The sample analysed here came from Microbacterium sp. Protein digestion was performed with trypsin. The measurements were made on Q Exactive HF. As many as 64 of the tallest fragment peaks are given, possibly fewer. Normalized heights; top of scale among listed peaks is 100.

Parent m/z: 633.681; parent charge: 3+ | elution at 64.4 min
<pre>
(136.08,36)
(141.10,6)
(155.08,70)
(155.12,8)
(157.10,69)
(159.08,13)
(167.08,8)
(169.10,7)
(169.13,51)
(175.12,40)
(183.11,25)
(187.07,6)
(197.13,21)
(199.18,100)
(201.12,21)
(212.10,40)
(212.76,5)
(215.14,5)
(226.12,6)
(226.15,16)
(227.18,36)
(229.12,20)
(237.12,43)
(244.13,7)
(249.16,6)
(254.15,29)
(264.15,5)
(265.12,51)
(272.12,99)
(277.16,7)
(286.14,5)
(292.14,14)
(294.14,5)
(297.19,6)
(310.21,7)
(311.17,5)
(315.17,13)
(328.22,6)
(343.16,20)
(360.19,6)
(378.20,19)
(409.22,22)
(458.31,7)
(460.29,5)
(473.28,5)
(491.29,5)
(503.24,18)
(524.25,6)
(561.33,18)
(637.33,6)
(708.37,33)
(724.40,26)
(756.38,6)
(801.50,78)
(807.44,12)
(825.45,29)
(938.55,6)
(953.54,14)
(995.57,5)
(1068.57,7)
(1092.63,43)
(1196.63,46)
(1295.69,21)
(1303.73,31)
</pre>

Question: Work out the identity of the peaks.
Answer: y1 175.12, y4 458.31, y7 801.50, y8 938.55, y9 995.57, y10 1092.63, y12 1303.73, b2 157.10, b3 272.12, b4 343.16, a3 244.13, a4 315.17, internal APG 226.12, internal PGV 254.15, internal PGH 292.14, internal VPN 311.17, internal PNPGH 503.24

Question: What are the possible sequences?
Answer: GVDAPGVPNPGHPFVLVAR
Certainty: 0.99